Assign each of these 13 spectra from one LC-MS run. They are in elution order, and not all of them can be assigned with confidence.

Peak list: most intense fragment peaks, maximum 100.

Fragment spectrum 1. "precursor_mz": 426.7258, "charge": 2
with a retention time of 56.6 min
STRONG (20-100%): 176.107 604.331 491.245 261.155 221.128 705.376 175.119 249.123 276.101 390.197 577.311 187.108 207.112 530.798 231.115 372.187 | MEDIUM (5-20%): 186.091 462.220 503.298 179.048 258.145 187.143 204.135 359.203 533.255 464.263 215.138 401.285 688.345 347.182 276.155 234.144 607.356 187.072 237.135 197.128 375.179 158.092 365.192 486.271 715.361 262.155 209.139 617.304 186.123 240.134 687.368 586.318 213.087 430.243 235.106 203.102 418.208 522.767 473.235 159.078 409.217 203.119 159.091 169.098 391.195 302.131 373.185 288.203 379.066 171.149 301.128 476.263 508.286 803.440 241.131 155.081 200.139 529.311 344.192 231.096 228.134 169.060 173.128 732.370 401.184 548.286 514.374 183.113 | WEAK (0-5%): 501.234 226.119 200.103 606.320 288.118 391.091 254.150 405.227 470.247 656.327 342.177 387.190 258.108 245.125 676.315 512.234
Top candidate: FTLTEGGK (99%)
Mass error: -2.2 ppm | Share of listed intensity explained: 40% | Protein: PAN domain protein (SPO0133, Q5LWT4)
Annotated peaks: 204.135 (y2), 261.155 (y3), 390.197 (y4), 491.245 (y5), 604.331 (y6), 705.376 (y7), 249.123 (b2), 186.123 (y2-18), 187.108 (y2-17), 372.187 (y4-18), 473.235 (y5-18), 586.318 (y6-18), 687.368 (y7-18), 688.345 (y7-17), 231.115 (b2-18), 344.192 (b3-18), 221.128 (a2), 418.208 (precursor-17^2), 288.118 (TEG internal)
Likely co-fragmented peptide: DVTRPYLAPSR (3+, m/z 425.57): 175.119 (y1), 359.203 (y3), 430.243 (y4), 732.370 (b6), 803.440 (y7)

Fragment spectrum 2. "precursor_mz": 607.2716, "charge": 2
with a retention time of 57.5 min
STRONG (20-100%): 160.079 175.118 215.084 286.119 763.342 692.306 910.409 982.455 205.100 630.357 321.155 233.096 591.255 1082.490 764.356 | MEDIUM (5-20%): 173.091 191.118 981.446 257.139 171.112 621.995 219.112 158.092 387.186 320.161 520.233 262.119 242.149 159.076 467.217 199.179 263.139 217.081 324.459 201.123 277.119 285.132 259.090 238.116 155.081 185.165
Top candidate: MTAFATADEEK (99%)
Mass error: -3.8 ppm | Share of listed intensity explained: 50% | Protein: Oxidoreductase, short chain dehydrogenase/reductase family (SPO1966, Q5LS04)
Annotated peaks: 591.255 (y5), 692.306 (y6), 763.342 (y7), 910.409 (y8), 981.446 (y9), 1082.490 (y10), 233.096 (b2), 387.186 (y3-18), 215.084 (b2-18), 286.119 (b3-18), 205.100 (a2), 155.081 (TA-18 internal), 173.091 (TA internal), 191.118 (AF-28 internal), 219.112 (AF internal), 259.090 (EE internal), 320.161 (TAF internal)

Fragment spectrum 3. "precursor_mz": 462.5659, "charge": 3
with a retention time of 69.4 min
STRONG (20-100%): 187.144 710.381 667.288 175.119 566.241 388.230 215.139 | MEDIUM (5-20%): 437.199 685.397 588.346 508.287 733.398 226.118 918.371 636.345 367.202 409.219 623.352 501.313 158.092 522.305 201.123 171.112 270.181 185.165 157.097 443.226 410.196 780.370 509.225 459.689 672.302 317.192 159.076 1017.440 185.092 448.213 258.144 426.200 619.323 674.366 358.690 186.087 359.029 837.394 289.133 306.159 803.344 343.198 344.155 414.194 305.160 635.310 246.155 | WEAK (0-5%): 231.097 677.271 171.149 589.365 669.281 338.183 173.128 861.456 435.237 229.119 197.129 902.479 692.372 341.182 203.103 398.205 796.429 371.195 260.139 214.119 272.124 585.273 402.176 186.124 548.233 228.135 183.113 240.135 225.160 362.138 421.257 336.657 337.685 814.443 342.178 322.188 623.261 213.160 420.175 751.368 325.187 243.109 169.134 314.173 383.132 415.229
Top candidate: VGLVVDMSHSADR (90%)
Mass error: -0.7 ppm | Share of listed intensity explained: 14% | Protein: Renal dipeptidase family protein (SPO3190, Q5LNL3)
Annotated peaks: 175.119 (y1), 448.213 (y4), 585.273 (y5), 672.302 (y6), 336.657 (y6^2), 803.344 (y7), 402.176 (y7^2), 918.371 (y8), 459.689 (y8^2), 1017.440 (y9), 509.225 (y9^2), 157.097 (b2), 270.181 (b3), 158.092 (y1-17), 344.155 (y3-17)
Likely co-fragmented peptide: VEANIGAPQVAYR (3+, m/z 463.25): 229.119 (b2), 338.183 (y2), 409.219 (y3), 414.194 (b4), 508.287 (y4), 636.345 (y5), 733.398 (y6), 861.456 (y8)

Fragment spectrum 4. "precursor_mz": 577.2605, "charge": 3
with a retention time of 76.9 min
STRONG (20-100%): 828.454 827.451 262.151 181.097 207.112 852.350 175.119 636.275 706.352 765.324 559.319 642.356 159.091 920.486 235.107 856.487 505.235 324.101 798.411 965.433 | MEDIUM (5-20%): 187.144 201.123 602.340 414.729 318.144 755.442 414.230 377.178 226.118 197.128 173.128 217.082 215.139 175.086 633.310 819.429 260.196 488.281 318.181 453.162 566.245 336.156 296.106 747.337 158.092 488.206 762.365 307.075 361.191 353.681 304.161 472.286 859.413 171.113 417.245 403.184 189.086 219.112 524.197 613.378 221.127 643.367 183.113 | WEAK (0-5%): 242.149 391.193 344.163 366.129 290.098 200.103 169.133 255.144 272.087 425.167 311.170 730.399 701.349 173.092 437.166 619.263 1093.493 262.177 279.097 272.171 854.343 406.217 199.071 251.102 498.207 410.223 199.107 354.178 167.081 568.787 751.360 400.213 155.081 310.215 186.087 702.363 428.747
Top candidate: ISSDYAQLSEMQDSR (99%)
Mass error: -1.6 ppm | Share of listed intensity explained: 29% | Protein: RNA polymerase sigma factor RpoD (rpoD, Q5LSL7)
Annotated peaks: 175.119 (y1), 262.151 (y2), 377.178 (y3), 505.235 (y4), 636.275 (y5), 765.324 (y6), 852.350 (y7), 965.433 (y8), 1093.493 (y9), 201.123 (b2), 403.184 (b4), 566.245 (b5), 158.092 (y1-17), 488.206 (y4-17), 183.113 (b2-18), 747.337 (b7-18), 173.128 (a2), 272.087 (SSD-18 internal), 290.098 (SSD internal), 366.129 (SDY internal), 437.166 (SDYA internal), 453.162 (SSDY internal)

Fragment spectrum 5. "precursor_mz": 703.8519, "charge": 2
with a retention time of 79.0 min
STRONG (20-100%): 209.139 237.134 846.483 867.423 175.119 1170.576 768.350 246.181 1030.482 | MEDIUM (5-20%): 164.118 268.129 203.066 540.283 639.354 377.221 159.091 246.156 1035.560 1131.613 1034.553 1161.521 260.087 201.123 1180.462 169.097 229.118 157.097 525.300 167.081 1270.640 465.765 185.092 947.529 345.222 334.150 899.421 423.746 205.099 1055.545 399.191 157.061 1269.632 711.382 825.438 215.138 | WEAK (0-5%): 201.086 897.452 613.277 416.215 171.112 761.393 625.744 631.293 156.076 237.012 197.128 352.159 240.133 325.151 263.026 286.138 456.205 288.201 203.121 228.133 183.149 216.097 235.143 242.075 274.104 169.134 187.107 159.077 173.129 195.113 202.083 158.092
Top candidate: HVDSTLDVYMVK (99%)
Mass error: -1.4 ppm | Share of listed intensity explained: 49% | Protein: Solute-binding protein SPO1773 (dctP, Q5LSJ5)
Annotated peaks: 246.181 (y2), 377.221 (y3), 540.283 (y4), 639.354 (y5), 1055.545 (y9), 1170.576 (y10), 1269.632 (y11), 237.134 (b2), 352.159 (b3), 768.350 (b7), 867.423 (b8), 1030.482 (b9), 1161.521 (b10), 334.150 (b3-18), 209.139 (a2), 197.128 (TL-18 internal), 201.123 (LD-28 internal), 215.138 (TL internal), 229.118 (LD internal), 1270.640 (y11 13C)
Likely co-fragmented peptide: SDAPSTPYQVLAR (2+, m/z 702.86): 175.119 (y1), 203.066 (b2), 246.156 (y2), 274.104 (b3), 846.483 (y7), 947.529 (y8), 1131.613 (y10)

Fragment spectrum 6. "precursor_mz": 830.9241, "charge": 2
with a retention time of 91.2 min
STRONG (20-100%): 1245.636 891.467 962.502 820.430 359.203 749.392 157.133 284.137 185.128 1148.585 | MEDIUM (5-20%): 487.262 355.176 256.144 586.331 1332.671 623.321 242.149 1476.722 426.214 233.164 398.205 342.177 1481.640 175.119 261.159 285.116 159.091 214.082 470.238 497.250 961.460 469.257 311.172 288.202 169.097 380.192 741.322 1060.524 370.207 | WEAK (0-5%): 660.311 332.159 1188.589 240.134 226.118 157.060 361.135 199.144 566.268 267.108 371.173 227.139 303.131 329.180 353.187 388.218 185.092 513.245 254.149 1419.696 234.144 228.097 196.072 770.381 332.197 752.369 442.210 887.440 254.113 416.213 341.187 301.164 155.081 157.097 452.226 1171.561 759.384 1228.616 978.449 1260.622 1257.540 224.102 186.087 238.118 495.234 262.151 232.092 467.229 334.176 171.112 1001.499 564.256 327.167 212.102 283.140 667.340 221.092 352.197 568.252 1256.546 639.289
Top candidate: ALGSSPWAAAYVQPSR (99%)
Mass error: -2.0 ppm | Share of listed intensity explained: 77% | Protein: Glycine--tRNA ligase alpha subunit (glyQ, Q5LTQ8)
Annotated peaks: 175.119 (y1), 262.151 (y2), 359.203 (y3), 487.262 (y4), 586.331 (y5), 749.392 (y6), 820.430 (y7), 891.467 (y8), 962.502 (y9), 1148.585 (y10), 1245.636 (y11), 623.321 (y11^2), 1332.671 (y12), 1419.696 (y13), 1476.722 (y14), 185.128 (b2), 242.149 (b3), 329.180 (b4), 416.213 (b5), 770.381 (b8), 342.177 (y3-17), 470.238 (y4-17), 1228.616 (y11-17), 311.172 (b4-18), 398.205 (b5-18), 752.369 (b8-18), 157.133 (a2), 388.218 (a5), 157.097 (SP-28 internal), 171.112 (LG internal), 185.092 (SP internal), 214.082 (GSS-18 internal), 226.118 (QP internal), 232.092 (GSS internal), 256.144 (PW-28 internal), 284.137 (PW internal), 334.176 (AYV internal), 355.176 (PWA internal), 371.173 (SPW internal), 426.214 (PWAA internal), 442.210 (SPWA internal), 497.250 (PWAAA internal), 660.311 (PWAAAY internal), 159.091 (imm(W))
Likely co-fragmented peptide: TSGDIQVEGSVEGDIR (2+, m/z 831.41): 288.202 (y2), 361.135 (b4), 961.460 (y9), 1060.524 (y10), 1188.589 (y11)

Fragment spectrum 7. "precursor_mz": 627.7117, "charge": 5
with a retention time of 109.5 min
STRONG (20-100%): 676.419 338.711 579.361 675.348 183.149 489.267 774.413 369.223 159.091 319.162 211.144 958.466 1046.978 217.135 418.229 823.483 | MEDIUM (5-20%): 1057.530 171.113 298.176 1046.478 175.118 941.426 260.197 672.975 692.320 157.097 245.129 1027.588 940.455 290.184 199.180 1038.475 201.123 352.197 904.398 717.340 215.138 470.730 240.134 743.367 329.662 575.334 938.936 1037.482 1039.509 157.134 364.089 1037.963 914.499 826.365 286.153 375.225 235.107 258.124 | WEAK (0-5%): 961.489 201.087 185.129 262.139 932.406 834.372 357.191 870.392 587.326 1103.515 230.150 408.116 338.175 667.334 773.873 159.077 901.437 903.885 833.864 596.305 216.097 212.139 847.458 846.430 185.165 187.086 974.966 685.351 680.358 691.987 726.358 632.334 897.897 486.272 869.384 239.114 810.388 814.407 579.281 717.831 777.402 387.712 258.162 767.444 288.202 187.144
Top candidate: GVPISPFDGHGQPYHIAGSDASGIVWAVGDK (60%)
Annotated peaks: 262.139 (y2), 319.162 (y3), 418.229 (y4), 489.267 (y5), 675.348 (y6), 338.175 (y6^2), 774.413 (y7), 387.712 (y7^2), 157.097 (b2), 958.466 (b29^3), 329.662 (y6-17^2), 717.831 (b14-18^2), 216.097 (AGS internal), 298.176 (PIS internal), 357.191 (VWA internal), 159.091 (imm(W))
Likely co-fragmented peptide: FPAAVEQASGVFPPLPPR (3+, m/z 627.34): 175.118 (y1), 245.129 (b2), 369.223 (y3), 486.272 (b5), 579.361 (y5), 743.367 (b7), 814.407 (b8), 823.483 (y7), 901.437 (b9), 1057.530 (b11)

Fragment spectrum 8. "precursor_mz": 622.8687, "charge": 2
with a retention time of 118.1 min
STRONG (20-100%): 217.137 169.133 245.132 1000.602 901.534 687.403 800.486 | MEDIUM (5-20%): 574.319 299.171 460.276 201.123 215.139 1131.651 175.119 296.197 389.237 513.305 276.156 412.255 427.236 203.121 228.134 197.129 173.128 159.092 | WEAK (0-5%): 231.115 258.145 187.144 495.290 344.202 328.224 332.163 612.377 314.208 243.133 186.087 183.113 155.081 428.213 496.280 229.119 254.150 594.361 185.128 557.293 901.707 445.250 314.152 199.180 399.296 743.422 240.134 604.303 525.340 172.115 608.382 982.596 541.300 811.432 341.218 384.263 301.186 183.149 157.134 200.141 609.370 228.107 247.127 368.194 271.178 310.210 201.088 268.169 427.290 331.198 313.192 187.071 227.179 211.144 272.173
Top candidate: IMVTLLNALEK (99%)
Mass error: +1.5 ppm | Share of listed intensity explained: 77% | Protein: Acetyl-CoA C-acetyltransferase (SPO3408, Q5LN04)
Annotated peaks: 276.156 (y2), 389.237 (y3), 460.276 (y4), 574.319 (y5), 687.403 (y6), 800.486 (y7), 901.534 (y8), 1000.602 (y9), 1131.651 (y10), 245.132 (b2), 344.202 (b3), 445.250 (b4), 258.145 (y2-18), 557.293 (y5-17), 982.596 (y9-18), 427.236 (b4-18), 217.137 (a2), 157.134 (AL-28 internal), 173.128 (VT-28 internal), 183.113 (VT-18 internal), 185.128 (AL internal), 186.087 (NA internal), 187.144 (TL-28 internal), 197.129 (TL-18 internal), 200.141 (LN-28 internal), 201.123 (VT internal), 203.121 (MV-28 internal), 215.139 (TL internal), 228.134 (LN internal), 231.115 (MV internal), 243.133 (LE internal), 296.197 (VTL-18 internal), 299.171 (LNA internal), 310.210 (TLL-18 internal), 314.152 (MVT-18 internal), 314.208 (VTL internal), 328.224 (TLL internal), 332.163 (MVT internal), 341.218 (LLN internal), 412.255 (LLNA internal), 427.290 (VTLL internal), 428.213 (NALE internal)

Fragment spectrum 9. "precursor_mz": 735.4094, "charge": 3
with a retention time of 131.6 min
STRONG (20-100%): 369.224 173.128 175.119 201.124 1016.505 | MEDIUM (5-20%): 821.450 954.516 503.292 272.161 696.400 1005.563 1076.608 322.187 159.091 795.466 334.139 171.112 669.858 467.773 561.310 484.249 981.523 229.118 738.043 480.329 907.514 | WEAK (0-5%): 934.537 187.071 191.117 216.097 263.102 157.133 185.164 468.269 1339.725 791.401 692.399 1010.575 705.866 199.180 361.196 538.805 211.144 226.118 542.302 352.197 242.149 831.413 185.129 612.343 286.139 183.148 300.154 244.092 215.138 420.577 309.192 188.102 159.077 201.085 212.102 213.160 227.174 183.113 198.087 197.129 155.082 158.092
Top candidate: RPLLPDELAAFDAVVLDPPR (99%)
Mass error: +2.8 ppm | Share of listed intensity explained: 64% | Protein: 23S rRNA (Uracil-5-)-methyltransferase rumA (rumA, Q5LWH2)
Annotated peaks: 175.119 (y1), 369.224 (y3), 484.249 (y4), 696.400 (y6), 795.466 (y7), 981.523 (y9), 480.329 (b4), 692.399 (b6), 821.450 (b7), 934.537 (b8), 467.773 (b8^2), 1005.563 (b9), 503.292 (b9^2), 1076.608 (b10), 538.805 (b10^2), 612.343 (b11^2), 669.858 (b12^2), 158.092 (y1-17), 352.197 (y3-17), 157.133 (LA-28 internal), 159.077 (DA-28 internal), 171.112 (AV internal), 183.148 (PL-28 internal), 185.129 (LA internal), 185.164 (VL-28 internal), 187.071 (DA internal), 199.180 (LL-28 internal), 201.124 (LD-28 internal), 211.144 (PL internal), 213.160 (VL internal), 227.174 (LL internal), 229.118 (LD internal), 263.102 (FD internal), 286.139 (DAV internal), 334.139 (AFD internal)

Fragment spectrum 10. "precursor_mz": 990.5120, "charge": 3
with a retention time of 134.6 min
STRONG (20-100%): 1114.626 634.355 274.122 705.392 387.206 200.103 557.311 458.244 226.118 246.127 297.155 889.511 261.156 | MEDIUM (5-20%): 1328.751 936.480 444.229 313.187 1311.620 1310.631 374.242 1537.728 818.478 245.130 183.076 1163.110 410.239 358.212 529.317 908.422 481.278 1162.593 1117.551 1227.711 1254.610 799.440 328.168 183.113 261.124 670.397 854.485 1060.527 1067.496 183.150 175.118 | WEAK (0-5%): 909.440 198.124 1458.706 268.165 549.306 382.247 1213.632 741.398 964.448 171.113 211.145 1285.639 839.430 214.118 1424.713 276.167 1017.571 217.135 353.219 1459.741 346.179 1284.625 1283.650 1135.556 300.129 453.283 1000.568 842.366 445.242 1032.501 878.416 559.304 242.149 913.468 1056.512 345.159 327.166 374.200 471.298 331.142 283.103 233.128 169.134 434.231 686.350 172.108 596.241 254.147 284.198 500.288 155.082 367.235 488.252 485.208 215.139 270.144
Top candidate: C[+57.0215]LIAVLENGQNADGSVTLPQALAPYLGGK (90%)
Mass error: -6.3 ppm | Share of listed intensity explained: 68% | Protein: Serine--tRNA ligase (serS, Q5LR07)
Annotated peaks: 261.156 (y3), 374.242 (y4), 634.355 (y6), 705.392 (y7), 818.478 (y8), 889.511 (y9), 1017.571 (y10), 1114.626 (y11), 1227.711 (y12), 1328.751 (y13), 274.122 (b2), 387.206 (b3), 458.244 (b4), 557.311 (b5), 670.397 (b6), 799.440 (b7), 1283.650 (b12), 549.306 (y11-17^2), 246.127 (a2), 529.317 (a5), 171.113 (AV internal), 172.108 (QA-28 internal), 183.150 (LP-28 internal), 198.124 (PQ-28 internal), 200.103 (QA internal), 211.145 (LP internal), 215.139 (TL internal), 226.118 (PQ internal), 233.128 (PY-28 internal), 261.124 (PY internal), 284.198 (IAV internal), 297.155 (PQA internal), 300.129 (NGQ internal), 313.187 (QAL internal), 353.219 (ALAP internal), 410.239 (LPQA internal), 445.242 (LAPY internal), 481.278 (PQALA internal), 488.252 (PYLGG internal)

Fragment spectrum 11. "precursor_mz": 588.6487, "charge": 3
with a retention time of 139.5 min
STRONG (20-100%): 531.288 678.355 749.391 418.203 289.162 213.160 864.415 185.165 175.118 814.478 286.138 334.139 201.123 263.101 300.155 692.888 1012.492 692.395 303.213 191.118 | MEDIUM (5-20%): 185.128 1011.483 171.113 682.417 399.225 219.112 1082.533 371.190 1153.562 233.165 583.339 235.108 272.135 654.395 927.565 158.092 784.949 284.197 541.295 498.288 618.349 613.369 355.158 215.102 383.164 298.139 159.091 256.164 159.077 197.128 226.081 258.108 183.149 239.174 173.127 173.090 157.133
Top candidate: VLVADLAAFDAFLENR (99%)
Mass error: -0.6 ppm | Share of listed intensity explained: 73% | Protein: Transcriptional regulator, AsnC family (SPO0389, Q5LXH4)
Annotated peaks: 175.118 (y1), 289.162 (y2), 418.203 (y3), 531.288 (y4), 678.355 (y5), 749.391 (y6), 864.415 (y7), 1011.483 (y8), 1082.533 (y9), 1153.562 (y10), 213.160 (b2), 498.288 (b5), 682.417 (b7), 158.092 (y1-17), 272.135 (y2-17), 185.165 (a2), 157.133 (LA-28 internal), 171.113 (VA internal), 185.128 (LA internal), 191.118 (AF-28 internal), 219.112 (AF internal), 235.108 (FD-28 internal), 256.164 (LAA internal), 263.101 (FD internal), 284.197 (LVA internal), 286.138 (VAD internal), 300.155 (ADL internal), 334.139 (AFD internal), 371.190 (ADLA internal), 399.225 (LVAD internal)

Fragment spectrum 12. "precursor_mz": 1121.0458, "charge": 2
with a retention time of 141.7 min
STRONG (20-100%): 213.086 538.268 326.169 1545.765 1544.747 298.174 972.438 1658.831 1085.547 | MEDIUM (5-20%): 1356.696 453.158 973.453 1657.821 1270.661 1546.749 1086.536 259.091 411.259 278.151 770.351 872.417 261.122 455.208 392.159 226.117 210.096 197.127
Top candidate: EEPDILGMSALLTTTMPYMK (90%)
Mass error: -0.4 ppm | Share of listed intensity explained: 68% | Protein: Corrinoid methyltransferase protein, putative (SPO2160, Q5LRG8)
Annotated peaks: 278.151 (y2), 538.268 (y4), 770.351 (y6), 1085.547 (y9), 1356.696 (y12), 1544.747 (y14), 1657.821 (y15), 259.091 (b2), 972.438 (b9), 261.122 (y2-17), 453.158 (b4-18), 213.086 (PD internal), 326.169 (PDI internal), 392.159 (MPY internal)

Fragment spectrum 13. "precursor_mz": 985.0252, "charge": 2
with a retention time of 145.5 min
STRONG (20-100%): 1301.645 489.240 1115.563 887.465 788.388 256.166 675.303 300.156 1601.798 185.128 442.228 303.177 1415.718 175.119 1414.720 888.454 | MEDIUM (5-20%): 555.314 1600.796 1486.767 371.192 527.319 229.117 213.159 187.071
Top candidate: LAALDALWEVVLADGEQR (99%)
Mass error: +2.1 ppm | Share of listed intensity explained: 86% | Protein: Co-chaperone DjlA N-terminal domain-containing protein (SPO1310, Q5LTV2)
Annotated peaks: 175.119 (y1), 303.177 (y2), 489.240 (y4), 675.303 (y6), 788.388 (y7), 887.465 (y8), 1115.563 (y10), 1301.645 (y11), 1414.720 (y12), 1600.796 (y14), 185.128 (b2), 256.166 (b3), 555.314 (b6), 527.319 (a6), 187.071 (DA internal), 213.159 (VL internal), 229.117 (LD internal), 300.156 (ALD internal), 371.192 (AALD internal), 1415.718 (y12 13C)

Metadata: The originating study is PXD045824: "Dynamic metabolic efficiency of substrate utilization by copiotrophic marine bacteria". Organisms in this study: Alteromonas macleodii and Ruegeria pomeroyi DSS-3. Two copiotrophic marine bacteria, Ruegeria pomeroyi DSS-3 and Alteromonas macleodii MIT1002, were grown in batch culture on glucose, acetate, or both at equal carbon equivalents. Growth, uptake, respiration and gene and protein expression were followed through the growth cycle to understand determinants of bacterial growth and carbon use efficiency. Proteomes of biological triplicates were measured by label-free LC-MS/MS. The sample: strain: DSS-3; material: cells; medium: acetate. The proteins had been digested by trypsin. The peptides were measured on Orbitrap Fusion.